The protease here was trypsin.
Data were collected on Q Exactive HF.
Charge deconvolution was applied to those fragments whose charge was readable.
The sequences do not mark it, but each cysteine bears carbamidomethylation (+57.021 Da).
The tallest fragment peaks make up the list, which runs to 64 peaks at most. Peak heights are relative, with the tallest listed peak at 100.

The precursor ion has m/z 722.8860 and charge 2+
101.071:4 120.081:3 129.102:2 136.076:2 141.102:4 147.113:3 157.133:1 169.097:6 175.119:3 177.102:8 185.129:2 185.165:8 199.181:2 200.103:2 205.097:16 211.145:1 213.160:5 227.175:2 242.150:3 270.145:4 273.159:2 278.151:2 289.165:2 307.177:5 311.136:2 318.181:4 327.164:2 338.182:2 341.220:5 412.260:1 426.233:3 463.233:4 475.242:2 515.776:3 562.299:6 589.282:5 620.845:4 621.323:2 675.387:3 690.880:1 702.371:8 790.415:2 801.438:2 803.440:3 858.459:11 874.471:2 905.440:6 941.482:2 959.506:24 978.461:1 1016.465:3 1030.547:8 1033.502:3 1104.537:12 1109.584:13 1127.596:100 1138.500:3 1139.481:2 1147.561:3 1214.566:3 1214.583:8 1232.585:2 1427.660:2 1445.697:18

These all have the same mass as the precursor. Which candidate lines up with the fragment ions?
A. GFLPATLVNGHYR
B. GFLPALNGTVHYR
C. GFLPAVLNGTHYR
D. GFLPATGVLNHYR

Select D (GFLPATGVLNHYR).

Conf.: firm
Annotation:
* 175.119 = y1
* 338.182 = y2
* 475.242 = y3
* 589.282 = y4
* 702.371 = y5
* 801.438 = y6
* 858.459 = y7
* 959.506 = y8
* 1030.547 = y9
* 515.776 = y9++
* 1127.596 = y10
* 620.845 = y11++
* 205.097 = b2
* 318.181 = b3
* 1109.584 = y10-H2O
* 177.102 = a2
* 141.102 = internal-PA-CO
* 169.097 = internal-PA
* 185.165 = internal-VL-CO
* 211.145 = internal-LP
* 213.160 = internal-VL
* 270.145 = internal-PAT
* 327.164 = internal-PATG
* 426.233 = internal-PATGV
* 120.081 = imm(F)
* 136.076 = imm(Y)